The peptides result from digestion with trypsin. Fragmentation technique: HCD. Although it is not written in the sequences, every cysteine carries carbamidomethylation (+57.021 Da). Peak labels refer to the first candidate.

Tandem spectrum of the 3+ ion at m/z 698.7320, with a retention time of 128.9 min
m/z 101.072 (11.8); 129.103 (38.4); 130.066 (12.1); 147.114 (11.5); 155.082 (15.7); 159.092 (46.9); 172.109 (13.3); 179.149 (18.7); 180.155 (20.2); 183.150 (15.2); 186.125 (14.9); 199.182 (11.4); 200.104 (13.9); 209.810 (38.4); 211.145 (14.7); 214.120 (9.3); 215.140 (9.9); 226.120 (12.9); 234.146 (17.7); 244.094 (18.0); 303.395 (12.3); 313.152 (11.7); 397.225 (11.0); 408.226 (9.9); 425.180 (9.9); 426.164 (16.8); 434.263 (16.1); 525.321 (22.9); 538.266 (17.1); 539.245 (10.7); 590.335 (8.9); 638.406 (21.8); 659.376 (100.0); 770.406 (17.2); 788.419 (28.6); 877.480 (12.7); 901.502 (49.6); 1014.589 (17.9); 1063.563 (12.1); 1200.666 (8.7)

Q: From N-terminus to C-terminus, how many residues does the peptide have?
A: Number of residues: 18.

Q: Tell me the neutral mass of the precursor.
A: Using (m/z − 1.00728) × 3, the mass is 2093.174 Da.

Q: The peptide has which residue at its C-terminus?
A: K, that is, lysine.

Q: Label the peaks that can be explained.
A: y6 (659.376) | y8 (901.502) | imm W (159.092) | y1-H2O (129.103) | y7 (788.419) | KPLW internal (525.321) | NE internal (244.094) | y9 (1014.589) | y2 (234.146) | y7-H2O (770.406) | b5-H2O (538.266) | b4-NH3 (426.164) | y4 (434.263) | PL-CO internal (183.150) | PL internal (211.145) | b2 (200.104) | a2 (172.109) | PQ internal (226.120) | b8-NH3 (877.480) | b9-NH3 (1063.563) | a1 (101.072) | PQS internal (313.152) | y1 (147.114) | PLW internal (397.225) | b5-NH3 (539.245) | b4-H2O (425.180) | y10 (1200.666)

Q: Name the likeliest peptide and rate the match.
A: QANEIKPLWLLEPQSISK (confidence 90%)

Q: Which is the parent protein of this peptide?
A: Heat shock protein 75 kDa, mitochondrial (Trap1, A1Z6L9), residues 279 to 296.